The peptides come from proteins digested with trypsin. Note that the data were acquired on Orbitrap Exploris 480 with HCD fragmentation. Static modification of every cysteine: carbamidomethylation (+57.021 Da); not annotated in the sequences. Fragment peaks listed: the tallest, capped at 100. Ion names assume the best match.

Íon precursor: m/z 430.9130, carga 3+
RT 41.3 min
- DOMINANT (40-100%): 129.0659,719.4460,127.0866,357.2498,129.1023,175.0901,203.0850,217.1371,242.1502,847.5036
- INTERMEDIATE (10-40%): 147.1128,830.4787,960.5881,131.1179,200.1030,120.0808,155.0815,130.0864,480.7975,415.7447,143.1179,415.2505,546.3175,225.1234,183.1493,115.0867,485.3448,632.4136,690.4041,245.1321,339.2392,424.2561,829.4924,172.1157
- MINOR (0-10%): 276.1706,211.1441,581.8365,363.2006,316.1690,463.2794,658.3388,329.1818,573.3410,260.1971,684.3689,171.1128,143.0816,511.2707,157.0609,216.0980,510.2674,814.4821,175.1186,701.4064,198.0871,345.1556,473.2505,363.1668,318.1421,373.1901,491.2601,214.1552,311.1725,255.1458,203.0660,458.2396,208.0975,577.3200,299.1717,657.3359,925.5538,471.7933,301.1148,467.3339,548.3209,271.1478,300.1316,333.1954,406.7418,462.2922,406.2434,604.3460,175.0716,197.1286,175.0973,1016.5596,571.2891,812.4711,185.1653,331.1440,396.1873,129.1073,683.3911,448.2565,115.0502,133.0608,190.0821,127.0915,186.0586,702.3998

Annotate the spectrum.
ion	m/z
b2	129.07
y6	719.45
y3	357.25
y1-H2O	129.10
int AM-CO	175.09
int AM	203.09
int ML-CO	217.14
int LQ	242.15
y7	847.50
y1	147.11
y7-NH3	830.48
y8	960.59
b3	200.10
F immonium	120.08
y1-NH3	130.09
y8++	480.80
y7-NH3++	415.74
y7-H2O++	415.25
y9++	546.32
int PI-CO	183.15
int AA-CO	115.09
y4	485.34
y5	632.41
int ML	245.13
y3-H2O	339.24
y7++	424.26
y7-H2O	829.49
int FK	276.17
int PI	211.14
y10++	581.84
int SFK	363.20
int AML	316.17
int LQS	329.18
y2	260.20
int AA	143.08
int QS	216.10
int QS-H2O	198.09
int QSF-H2O	345.16
int QSF	363.17
int MLQ	373.19
int QSFK	491.26
int LQ-CO	214.16
int LQS-H2O	311.17
y8-H2O++	471.79
y4-H2O	467.33
b4	331.14

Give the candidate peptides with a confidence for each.
  GAAMLQSFKPIK	near certain, 99%

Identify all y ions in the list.
y1, y2, y3, y4, y5, y6, y7, y8, y9 and y10.

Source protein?
BnaCnng34690D protein (BnaCnng34690D, A0A078J7H4, Brassica napus), residues 35 to 46.

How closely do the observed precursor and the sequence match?
The mass error is +0.5 ppm, as the calculated m/z is 430.9128.